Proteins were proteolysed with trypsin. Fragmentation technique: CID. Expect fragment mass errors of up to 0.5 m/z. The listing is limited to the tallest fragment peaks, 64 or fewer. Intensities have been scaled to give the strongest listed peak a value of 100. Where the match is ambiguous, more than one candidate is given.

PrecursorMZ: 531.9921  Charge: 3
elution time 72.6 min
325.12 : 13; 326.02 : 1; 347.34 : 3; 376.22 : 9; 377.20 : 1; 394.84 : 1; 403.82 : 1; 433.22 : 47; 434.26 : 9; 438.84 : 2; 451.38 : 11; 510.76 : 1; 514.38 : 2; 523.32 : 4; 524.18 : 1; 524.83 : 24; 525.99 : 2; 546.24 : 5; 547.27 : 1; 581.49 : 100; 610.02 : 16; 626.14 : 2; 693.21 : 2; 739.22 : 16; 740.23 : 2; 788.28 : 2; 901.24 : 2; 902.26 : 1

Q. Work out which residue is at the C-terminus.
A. Lysine (K).

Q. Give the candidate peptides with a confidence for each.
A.
  (tmt)-TDTGALLFIGK(tmt) (0.99)

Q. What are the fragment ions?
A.
581.49 → b_9^2
433.22 → y_2
524.83 → b_8^2 or y_8^2
610.02 → b_10^2
451.38 → b_7^2
434.26 → y_2 iso1
376.22 → y_1
546.24 → y_3
347.34 → y_4^2
693.21 → y_4
901.24 → b_7
788.28 → b_6
377.20 → y_1 iso1
902.26 → b_7 iso1

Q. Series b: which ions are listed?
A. b6, b7, b9 and b10.

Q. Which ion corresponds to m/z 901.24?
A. m/z 901.24 is due to b_7, that is, the first 7 residues (TDTGALL), charge 1+.